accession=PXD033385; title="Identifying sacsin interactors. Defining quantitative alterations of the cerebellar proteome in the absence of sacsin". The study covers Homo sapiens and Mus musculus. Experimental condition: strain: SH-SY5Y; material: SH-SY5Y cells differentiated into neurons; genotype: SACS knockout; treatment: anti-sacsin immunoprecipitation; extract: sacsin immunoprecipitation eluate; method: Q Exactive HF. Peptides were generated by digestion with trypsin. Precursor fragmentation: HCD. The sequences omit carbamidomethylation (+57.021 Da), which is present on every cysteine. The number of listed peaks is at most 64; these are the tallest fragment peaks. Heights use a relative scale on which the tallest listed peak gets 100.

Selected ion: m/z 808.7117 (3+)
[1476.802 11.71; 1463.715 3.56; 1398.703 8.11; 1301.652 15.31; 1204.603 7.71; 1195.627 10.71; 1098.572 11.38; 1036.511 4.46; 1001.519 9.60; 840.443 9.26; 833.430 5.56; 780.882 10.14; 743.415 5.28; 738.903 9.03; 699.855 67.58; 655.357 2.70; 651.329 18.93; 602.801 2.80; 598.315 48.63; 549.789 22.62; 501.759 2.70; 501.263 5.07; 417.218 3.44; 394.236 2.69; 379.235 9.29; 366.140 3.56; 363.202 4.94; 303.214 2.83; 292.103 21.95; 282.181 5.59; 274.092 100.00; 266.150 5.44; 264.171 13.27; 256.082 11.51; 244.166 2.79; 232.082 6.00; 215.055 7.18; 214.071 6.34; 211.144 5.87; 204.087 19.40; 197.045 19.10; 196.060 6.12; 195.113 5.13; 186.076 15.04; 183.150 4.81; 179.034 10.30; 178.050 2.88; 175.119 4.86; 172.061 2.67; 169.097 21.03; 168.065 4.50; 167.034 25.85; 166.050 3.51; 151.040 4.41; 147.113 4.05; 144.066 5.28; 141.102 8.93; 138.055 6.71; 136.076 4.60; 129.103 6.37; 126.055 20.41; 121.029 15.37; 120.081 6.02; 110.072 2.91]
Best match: APLPPPAPS[+947.3230]QFQAR
ID confidence: 90%
Modified residues: O-linked sugar of composition HexNAc1Hex1NeuAc2 on S9
Theoretical neutral mass: 2423.1115 Da
Explained intensity: 57%
From protein: Neurosecretory protein VGF (VGF, O15240)
Position in protein: 221-234
Protein's organism: Homo sapiens
Order taken from the database: A1-P2, P6-A7, P8-A13
Peak labels:
[1476.802 11.71 Y0; 1463.715 3.56 none; 1398.703 8.11 none; 1301.652 15.31 none; 1204.603 7.71 none; 1195.627 10.71 y11; 1098.572 11.38 y10; 1036.511 4.46 none; 1001.519 9.60 y9; 840.443 9.26 Y1++; 833.430 5.56 y7; 780.882 10.14 none; 743.415 5.28 none; 738.903 9.03 Y0++; 699.855 67.58 none; 655.357 2.70 none; 651.329 18.93 none; 602.801 2.80 none; 598.315 48.63 y11++; 549.789 22.62 y10++; 501.759 2.70 none; 501.263 5.07 y9++; 417.218 3.44 y7++; 394.236 2.69 none; 379.235 9.29 b4; 366.140 3.56 ox HexHexNAc; 363.202 4.94 internal PPPA; 303.214 2.83 none; 292.103 21.95 ox NeuAc; 282.181 5.59 b3; 274.092 100.00 ox NeuAc-H2O; 266.150 5.44 internal PPA; 264.171 13.27 b3-H2O; 256.082 11.51 none; 244.166 2.79 none; 232.082 6.00 none; 215.055 7.18 none; 214.071 6.34 none; 211.144 5.87 internal PL; 204.087 19.40 ox HexNAc; 197.045 19.10 none; 196.060 6.12 none; 195.113 5.13 internal PP; 186.076 15.04 ox HexNAc-H2O; 183.150 4.81 internal PL-CO; 179.034 10.30 none; 178.050 2.88 none; 175.119 4.86 y1; 172.061 2.67 none; 169.097 21.03 b2; 168.065 4.50 ox HexNAc-2H2O; 167.034 25.85 none; 166.050 3.51 none; 151.040 4.41 none; 147.113 4.05 none; 144.066 5.28 ox HexNAc fragment; 141.102 8.93 a2; 138.055 6.71 ox HexNAc fragment; 136.076 4.60 none; 129.103 6.37 none; 126.055 20.41 none; 121.029 15.37 none; 120.081 6.02 immonium F; 110.072 2.91 none]